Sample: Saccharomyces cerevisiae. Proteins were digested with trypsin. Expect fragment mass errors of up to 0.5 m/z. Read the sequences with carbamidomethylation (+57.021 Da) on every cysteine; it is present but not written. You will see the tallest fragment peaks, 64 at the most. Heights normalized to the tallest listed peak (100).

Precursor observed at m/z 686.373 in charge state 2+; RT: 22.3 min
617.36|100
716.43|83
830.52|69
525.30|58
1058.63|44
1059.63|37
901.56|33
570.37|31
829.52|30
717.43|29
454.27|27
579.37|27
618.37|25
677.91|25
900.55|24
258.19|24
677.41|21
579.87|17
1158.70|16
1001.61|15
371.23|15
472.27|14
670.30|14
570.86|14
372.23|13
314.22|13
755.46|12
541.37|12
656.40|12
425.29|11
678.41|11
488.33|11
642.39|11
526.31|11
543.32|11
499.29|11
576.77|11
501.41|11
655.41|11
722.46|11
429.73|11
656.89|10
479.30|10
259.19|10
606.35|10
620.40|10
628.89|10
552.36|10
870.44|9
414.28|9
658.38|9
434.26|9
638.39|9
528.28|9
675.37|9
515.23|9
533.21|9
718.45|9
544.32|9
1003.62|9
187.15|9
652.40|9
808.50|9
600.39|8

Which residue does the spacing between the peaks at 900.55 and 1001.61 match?
The spacing comes out at 101.06. That corresponds to threonine (T), residue mass 101.05.

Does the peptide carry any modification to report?
No modifications to list.

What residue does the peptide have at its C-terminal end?
Arginine, written R.

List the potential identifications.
{"DVVGTALVEELAR": 0.90}

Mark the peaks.
488.33,y4
617.36,y5
716.43,y6
829.52,y7
900.55,y8
1001.61,y9
501.41,y9++
1058.63,y10
579.37,y11++
628.89,y12++
314.22,b3
371.23,b4
472.27,b5
543.32,b6
656.40,b7
755.46,b8
570.37,y11-H2O++
454.27,b5-H2O
525.30,b6-H2O
638.39,b7-H2O
187.15,a2
677.41,prec-H2O++
526.31,b6-H2O M+1
618.37,y5 M+1
717.43,y6 M+1
1059.63,y10 M+1

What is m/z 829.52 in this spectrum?
The ion y7 gives the peak at m/z 829.52; it corresponds to the last 7 residues (LVEELAR), charge 1+.

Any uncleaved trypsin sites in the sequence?
None present.

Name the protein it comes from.
Vacuolar aminopeptidase 1 (APE1, P14904), residues 423 to 435.